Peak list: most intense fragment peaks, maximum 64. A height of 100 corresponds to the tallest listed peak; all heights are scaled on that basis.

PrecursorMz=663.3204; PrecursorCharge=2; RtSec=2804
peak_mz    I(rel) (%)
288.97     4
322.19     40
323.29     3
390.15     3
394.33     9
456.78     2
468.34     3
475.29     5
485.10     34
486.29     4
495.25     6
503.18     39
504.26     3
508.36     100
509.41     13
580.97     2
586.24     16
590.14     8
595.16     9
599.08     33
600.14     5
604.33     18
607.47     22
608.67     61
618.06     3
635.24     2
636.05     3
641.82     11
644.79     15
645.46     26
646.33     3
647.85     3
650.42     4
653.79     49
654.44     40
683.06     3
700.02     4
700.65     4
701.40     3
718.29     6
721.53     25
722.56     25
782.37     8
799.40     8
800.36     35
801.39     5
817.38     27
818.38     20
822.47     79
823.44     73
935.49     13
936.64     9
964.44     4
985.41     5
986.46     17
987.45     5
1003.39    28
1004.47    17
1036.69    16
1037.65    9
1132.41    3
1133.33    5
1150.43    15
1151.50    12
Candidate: GAC(cam)TLTN(deam)VWFR (prob. 85%)
Modified residues: carbamidomethylation on C3 and deamidation on N7; Elemental formula: C59H88N16O17S; Error: +2.1 ppm; Matched intensity: 39%; Bond coverage: 6 of 10; Stretches of unproven order: G1-T4, F10-R11
Identified fragments: y2 (322.19), b4 (390.15), a5 (475.29), b5 (503.18), b5 13C (504.26), y3 (508.36), y3 13C (509.41), b6-H2O (586.24), b6 (604.33), y4 (607.47), precursor-H2O²⁺ (654.44), b8-H2O (800.36), y6 (823.44), b9-H2O (986.46)

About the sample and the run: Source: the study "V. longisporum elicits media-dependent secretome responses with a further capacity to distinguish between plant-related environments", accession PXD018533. Sample organism: Verticillium longisporum. Sample conditions: strain: Vl43; material: culture supernatant (exoproteome); medium: simulated xylem medium; time: 4 days in test medium after 4 days pre-culture. Proteolysis was carried out with trypsin. Instrument: LTQ Orbitrap Velos (fragmentation by CID). The fragment scans are low resolution (about ±0.5 m/z).